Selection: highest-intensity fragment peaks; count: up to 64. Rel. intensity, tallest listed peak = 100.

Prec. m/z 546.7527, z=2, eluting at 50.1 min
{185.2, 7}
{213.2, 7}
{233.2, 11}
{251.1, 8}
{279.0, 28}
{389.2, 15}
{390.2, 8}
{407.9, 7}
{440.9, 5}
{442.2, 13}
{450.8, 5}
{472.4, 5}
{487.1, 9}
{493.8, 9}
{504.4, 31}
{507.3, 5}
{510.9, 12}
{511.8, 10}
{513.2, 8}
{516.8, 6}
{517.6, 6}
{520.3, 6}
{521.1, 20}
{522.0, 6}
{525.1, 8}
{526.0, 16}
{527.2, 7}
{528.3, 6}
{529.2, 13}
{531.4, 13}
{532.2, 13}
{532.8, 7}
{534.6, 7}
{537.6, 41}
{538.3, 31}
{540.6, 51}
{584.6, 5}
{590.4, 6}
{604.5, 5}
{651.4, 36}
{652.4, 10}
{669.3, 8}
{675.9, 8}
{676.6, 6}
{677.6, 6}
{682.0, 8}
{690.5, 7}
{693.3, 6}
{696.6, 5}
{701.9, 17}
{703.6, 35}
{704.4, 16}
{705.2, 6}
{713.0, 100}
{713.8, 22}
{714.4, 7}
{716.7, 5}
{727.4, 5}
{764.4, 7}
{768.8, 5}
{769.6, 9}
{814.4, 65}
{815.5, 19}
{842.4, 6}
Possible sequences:
1. YDYFDTLR | 0.99
Mods: none | Formula: C51H69N11O16 | Monoisotopic mass: 1091.4924 Da | Error: -1.4 ppm | Matched intensity: 30% | Cleavages seen: 4 of 7 | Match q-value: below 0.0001 | Precursor neutral mass: 1091.491 Da | Order taken from the database: Y1-D2, T6-R8
Peak labels: y3 at 389.2, y4 at 504.4, y5 at 651.4, y6 at 814.4, y6++ at 407.9, b2 at 279.0, b3 at 442.2, a2 at 251.1, parent-H2O++ at 537.6, y5 13C at 652.4, y6 13C at 815.5

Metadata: Sample origin: Eubacterium limosum. Cleavage enzyme: trypsin. The instrument was Orbitrap Fusion. MS2 resolution: low (0.5 m/z tolerance).